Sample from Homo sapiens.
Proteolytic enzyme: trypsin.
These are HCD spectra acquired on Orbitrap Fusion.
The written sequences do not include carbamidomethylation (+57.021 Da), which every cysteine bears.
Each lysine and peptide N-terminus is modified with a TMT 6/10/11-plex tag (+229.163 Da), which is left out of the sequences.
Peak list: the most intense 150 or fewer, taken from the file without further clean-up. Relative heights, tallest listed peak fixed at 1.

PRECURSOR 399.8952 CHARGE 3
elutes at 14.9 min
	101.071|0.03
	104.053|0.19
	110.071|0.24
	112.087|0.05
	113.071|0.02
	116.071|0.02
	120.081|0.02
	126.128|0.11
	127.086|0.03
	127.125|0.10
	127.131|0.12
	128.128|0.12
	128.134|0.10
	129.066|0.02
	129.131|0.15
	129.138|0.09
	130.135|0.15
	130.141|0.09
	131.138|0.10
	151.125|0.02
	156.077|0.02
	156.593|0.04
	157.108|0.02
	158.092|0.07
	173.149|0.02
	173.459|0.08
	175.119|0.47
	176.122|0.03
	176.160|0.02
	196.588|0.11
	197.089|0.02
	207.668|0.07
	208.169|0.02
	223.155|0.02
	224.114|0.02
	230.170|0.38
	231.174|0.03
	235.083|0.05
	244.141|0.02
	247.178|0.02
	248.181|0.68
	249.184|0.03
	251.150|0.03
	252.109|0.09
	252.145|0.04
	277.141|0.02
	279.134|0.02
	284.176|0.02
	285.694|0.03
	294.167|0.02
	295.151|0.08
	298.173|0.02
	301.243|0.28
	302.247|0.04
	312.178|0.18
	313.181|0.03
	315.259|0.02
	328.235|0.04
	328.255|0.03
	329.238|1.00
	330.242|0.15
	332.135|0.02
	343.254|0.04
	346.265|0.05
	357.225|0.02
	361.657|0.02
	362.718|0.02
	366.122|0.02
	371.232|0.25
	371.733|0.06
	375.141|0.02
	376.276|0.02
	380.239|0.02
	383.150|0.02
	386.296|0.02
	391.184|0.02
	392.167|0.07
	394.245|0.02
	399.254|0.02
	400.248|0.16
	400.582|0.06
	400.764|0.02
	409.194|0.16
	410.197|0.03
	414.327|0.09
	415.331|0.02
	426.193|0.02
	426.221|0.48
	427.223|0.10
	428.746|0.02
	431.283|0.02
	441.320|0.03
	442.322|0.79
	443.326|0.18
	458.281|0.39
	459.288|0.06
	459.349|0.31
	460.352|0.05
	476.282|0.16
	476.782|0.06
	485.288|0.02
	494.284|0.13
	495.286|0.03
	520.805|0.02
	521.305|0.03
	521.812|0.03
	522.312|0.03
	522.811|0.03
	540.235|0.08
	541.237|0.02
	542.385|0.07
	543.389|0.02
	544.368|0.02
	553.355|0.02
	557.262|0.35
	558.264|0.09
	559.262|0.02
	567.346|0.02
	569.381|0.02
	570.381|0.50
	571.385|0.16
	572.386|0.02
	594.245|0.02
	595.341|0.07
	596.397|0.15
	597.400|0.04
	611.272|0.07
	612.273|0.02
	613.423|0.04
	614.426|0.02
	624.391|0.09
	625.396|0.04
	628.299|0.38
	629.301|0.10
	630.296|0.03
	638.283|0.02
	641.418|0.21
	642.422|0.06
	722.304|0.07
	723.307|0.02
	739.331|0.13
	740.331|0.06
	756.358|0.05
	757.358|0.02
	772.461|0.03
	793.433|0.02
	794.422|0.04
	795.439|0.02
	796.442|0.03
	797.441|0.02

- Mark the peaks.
  329.24 b1, 442.32 b2, 570.38 b3, 426.22 y3, 175.12 y1, 628.30 y5, 230.17 tag ion, 557.26 y4, 301.24 a1, 110.07 imm(H), 641.42 b4, 104.05 imm(M), 443.33 b2 isotope, 312.18 y2, 409.19 y3-NH3, 571.39 b3 isotope, 129.13 tag reporter, 130.14 tag reporter, 330.24 b1 isotope, 739.33 y6-NH3, 128.13 tag reporter, 127.13 tag reporter, 126.13 tag reporter, 629.30 y5 isotope, 128.13 tag reporter, 127.13 tag reporter, 427.22 y3 isotope, 131.14 tag reporter, 130.14 tag reporter, 414.33 a2, 558.26 y4 isotope, 252.11 int(NH), 624.39 b4-NH3, 129.14 tag reporter, 295.15 y2-NH3, 540.24 y4-NH3, 611.27 y5-NH3, 158.09 y1-NH3, 542.39 a3, 642.42 b4 isotope, 740.33 y6-NH3 isotope, 756.36 y6, 112.09 imm(R-NH3), 613.42 a4, 625.40 b4-NH3 isotope, 156.59 y2++, 302.25 a1 isotope, 101.07 imm(Q), 176.12 y1 isotope, 772.46 b5, 313.18 y2 isotope, 231.17 tag ion isotope, 410.20 y3-NH3 isotope, 541.24 y4-NH3 isotope, 157.11 y1-H2O, 224.11 int(NH-CO), 279.13 y4++, 294.17 y2-H2O, 612.27 y5-NH3 isotope, 415.33 a2 isotope, 614.43 a4 isotope, 543.39 a3 isotope, 553.36 b3-NH3, 383.15 int(MNH), 572.39 b3 2nd isotope, 757.36 y6 isotope

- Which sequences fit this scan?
  1) VIQAMNHR, probability 99%

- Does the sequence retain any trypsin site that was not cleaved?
  The peptide contains none.

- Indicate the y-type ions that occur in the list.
  y1, y2, y3, y4, y5 and y6.